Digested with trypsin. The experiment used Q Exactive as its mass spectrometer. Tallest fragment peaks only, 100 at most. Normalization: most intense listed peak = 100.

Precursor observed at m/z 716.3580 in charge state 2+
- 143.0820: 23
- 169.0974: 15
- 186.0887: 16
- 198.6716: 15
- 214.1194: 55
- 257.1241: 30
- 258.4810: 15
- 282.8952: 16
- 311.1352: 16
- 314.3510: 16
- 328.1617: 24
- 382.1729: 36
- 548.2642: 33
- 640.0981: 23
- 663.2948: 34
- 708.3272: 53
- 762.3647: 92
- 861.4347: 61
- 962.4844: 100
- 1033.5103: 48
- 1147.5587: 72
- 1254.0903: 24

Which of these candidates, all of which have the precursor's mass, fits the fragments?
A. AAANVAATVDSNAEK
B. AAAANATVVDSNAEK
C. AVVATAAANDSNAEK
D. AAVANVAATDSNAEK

B

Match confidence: very high
What each peak is:
143.0820 b2+
186.0887 int. AN
214.1194 b3+
257.1241 int. AAN
328.1617 int. AAAN
382.1729 b5-NH3+
548.2642 y5+
663.2948 y6+
762.3647 y7+
861.4347 y8+
962.4844 y9+
1033.5103 y10+
1147.5587 y11+